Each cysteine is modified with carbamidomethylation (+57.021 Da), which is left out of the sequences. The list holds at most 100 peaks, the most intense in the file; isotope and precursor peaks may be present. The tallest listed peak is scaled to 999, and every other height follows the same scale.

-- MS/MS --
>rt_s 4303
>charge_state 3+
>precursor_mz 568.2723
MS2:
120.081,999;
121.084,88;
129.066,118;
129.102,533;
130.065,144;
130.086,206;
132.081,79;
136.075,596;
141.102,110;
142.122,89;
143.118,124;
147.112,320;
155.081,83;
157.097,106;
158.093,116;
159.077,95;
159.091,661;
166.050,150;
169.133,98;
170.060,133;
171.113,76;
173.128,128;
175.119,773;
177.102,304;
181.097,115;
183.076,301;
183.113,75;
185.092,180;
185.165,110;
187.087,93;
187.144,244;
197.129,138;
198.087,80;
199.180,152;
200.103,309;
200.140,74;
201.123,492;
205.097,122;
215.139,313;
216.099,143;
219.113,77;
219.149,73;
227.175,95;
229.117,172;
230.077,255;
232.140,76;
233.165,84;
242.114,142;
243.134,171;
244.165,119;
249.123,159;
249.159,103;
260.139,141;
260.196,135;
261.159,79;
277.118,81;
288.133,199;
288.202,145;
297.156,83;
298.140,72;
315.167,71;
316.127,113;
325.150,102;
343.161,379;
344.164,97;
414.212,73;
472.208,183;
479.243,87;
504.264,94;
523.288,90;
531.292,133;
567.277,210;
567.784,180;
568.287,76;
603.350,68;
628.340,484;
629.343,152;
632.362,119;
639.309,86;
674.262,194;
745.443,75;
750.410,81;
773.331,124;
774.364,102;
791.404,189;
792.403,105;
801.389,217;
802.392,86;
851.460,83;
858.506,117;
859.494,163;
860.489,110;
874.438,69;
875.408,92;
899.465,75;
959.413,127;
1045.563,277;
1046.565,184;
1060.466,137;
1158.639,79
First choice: ITWEITWVSDHCR
Assignment confidence: 99%
Other contenders: none close
Modified residues: only the fixed ones
Calculated mass: 1701.7933 Da
Precursor error: +1.0 ppm
Intensity explained: 18%
Backbone bonds with an ion: 7 of 12
Taxon: Homo sapiens
Precursor neutral mass: 1701.795 Da
Matched peaks: 158.093 -> y1-NH3 | 159.091 -> W immonium | 175.119 -> y1 | 187.144 -> a2 | 197.129 -> b2-H2O | 215.139 -> b2 | 472.208 -> y3 | 674.262 -> y5 | 773.331 -> y6 | 959.413 -> y7 | 1060.466 -> y8

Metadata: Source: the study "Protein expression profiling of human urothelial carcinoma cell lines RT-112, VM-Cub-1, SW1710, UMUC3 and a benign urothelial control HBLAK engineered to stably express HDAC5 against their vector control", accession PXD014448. Species of origin: Homo sapiens. The study examines how stable lentiviral overexpression of HDAC5 changes the proteome of four urothelial carcinoma cell lines (RT112, VM-Cub-1, SW1710, UM-UC-3), each compared with its vector-only control. A benign immortalized urothelial cell line (HBLAK) with vector only was included as a non-cancerous reference. Conditions of this sample: strain: VM-CUB-1; material: cultured cells; genotype: empty vector control; health: urothelial carcinoma; medium: DMEM GlutaMAX with 10% fetal calf serum. Enzyme used for proteolysis: trypsin. MS instrument: Q Exactive | fragmentation: HCD.